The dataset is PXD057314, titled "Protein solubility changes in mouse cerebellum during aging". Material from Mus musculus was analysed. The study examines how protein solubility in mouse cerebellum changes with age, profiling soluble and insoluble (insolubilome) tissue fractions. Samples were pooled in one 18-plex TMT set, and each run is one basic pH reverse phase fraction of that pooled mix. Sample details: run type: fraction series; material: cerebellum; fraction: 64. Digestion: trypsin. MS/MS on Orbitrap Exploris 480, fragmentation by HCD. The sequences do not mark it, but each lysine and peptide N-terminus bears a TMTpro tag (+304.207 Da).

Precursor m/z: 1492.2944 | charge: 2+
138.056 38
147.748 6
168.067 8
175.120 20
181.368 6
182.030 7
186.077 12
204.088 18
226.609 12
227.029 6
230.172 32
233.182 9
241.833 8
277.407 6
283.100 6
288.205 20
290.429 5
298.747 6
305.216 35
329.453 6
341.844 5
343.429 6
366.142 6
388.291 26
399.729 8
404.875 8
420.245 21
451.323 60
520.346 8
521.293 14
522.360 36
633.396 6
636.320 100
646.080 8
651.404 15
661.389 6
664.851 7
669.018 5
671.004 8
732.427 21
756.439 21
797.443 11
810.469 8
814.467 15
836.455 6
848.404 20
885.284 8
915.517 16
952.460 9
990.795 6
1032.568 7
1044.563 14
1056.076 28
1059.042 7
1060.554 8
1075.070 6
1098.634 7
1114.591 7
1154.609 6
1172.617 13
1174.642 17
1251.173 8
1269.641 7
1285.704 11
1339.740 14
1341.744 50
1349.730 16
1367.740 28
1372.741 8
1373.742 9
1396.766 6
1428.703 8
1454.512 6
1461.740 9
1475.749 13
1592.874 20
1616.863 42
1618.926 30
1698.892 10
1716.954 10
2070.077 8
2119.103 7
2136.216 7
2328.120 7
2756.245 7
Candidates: {"DTDPDSKPFSLQETYEAK": "very high, 99%"}
PTMs: only the fixed ones | Calculated mass: 2982.5644 Da | Mass error: +3.3 ppm | Cleavages seen: 14 of 17 | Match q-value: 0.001 | Precursor neutral mass: 2982.574 Da
Marked peaks:
mz,ion
305.22,intact tag
420.25,b1
451.32,y1
521.29,b2
522.36,y2
633.40,y3-H2O
636.32,b3
651.40,y3
732.43,int(PDSK)
797.44,y4-NH3
814.47,y4
848.40,b5
915.52,y5
1044.56,y6
1154.61,y7-H2O
1172.62,y7
1174.64,y15 2+
1285.70,y8
1339.74,a7
1349.73,b7-H2O
1367.74,b7
1372.74,y9
1373.74,y9 isotope
1616.86,y11
1698.89,b10
2136.22,y13